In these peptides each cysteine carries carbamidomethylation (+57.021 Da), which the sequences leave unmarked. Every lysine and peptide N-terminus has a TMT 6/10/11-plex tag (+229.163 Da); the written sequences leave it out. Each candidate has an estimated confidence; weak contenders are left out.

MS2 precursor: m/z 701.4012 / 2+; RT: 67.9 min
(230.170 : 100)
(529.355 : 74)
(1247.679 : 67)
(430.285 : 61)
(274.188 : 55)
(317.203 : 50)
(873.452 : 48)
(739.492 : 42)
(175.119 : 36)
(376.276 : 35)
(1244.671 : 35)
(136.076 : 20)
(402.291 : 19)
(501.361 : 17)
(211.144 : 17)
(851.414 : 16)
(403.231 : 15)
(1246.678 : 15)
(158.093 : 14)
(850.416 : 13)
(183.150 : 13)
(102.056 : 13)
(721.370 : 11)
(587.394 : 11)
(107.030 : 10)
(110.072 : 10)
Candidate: SLVPLMEEVR (0.99)
Chemical formula: C59[13C]4H109N14[15N]O18S
Calculated mass: 1400.7900 Da
Explained intensity: 70%
Bond coverage: 7 of 9
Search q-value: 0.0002
Organism: Danio rerio
Neutral mass: 1400.788 Da
Residues the ladder does not order: P4-L5, M6-E7
Annotated peaks: 102.06 is imm(E), 158.09 is y1-NH3, 175.12 is y1, 183.15 is int PL-CO, 211.14 is int PL, 230.17 is whole tag, 274.19 is y2, 317.20 is b1, 402.29 is a2, 403.23 is y3, 430.29 is b2, 501.36 is a3, 529.36 is b3, 739.49 is b5, 873.45 is y7

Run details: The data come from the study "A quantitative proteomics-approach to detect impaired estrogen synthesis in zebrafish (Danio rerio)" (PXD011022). The analysed material came from Danio rerio. Sample conditions: material: testis; time: 21 days exposure. Protease for the digest: trypsin. MS instrument: Q Exactive.